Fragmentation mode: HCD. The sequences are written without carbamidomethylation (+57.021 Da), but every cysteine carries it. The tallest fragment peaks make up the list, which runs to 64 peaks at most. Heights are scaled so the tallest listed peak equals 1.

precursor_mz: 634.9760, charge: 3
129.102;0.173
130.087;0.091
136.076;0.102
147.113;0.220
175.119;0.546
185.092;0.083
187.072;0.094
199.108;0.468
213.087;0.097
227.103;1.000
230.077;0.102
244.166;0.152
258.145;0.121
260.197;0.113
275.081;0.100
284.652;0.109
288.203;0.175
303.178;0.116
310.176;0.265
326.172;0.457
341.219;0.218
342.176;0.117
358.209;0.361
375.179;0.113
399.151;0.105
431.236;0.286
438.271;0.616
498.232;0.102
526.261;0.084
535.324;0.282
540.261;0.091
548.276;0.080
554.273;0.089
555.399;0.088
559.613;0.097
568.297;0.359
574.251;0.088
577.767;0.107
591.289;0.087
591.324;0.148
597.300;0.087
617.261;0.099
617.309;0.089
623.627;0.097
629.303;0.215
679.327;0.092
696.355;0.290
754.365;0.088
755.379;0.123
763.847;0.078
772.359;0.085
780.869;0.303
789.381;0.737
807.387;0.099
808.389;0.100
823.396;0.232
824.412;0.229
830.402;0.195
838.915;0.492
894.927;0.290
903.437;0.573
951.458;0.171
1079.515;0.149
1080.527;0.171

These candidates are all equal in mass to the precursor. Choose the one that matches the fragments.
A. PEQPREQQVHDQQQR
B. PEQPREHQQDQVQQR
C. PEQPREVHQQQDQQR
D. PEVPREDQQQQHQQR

It is D, PEVPREDQQQQHQQR.

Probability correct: 0.99
Peak labels: 175.12 = y(1) | 303.18 = y(2) | 431.24 = y(3) | 568.30 = y(4) | 284.65 = y(4)++ | 696.36 = y(5) | 824.41 = y(6) | 1080.53 = y(8) | 789.38 = y(12)++ | 838.92 = y(13)++ | 559.61 = y(13)+++ | 903.44 = y(14)++ | 227.10 = b(2) | 326.17 = b(3) | 823.40 = b(7) | 951.46 = b(8) | 1079.52 = b(9) | 540.26 = b(9)++ | 679.33 = y(5)-NH3 | 807.39 = y(6)-NH3 | 780.87 = y(12)-NH3++ | 830.40 = y(13)-NH3++ | 894.93 = y(14)-NH3++ | 199.11 = a(2) | 629.30 = precursor-NH3+++ | 498.23 = internal PRED | 808.39 = y(6)-NH3 M+1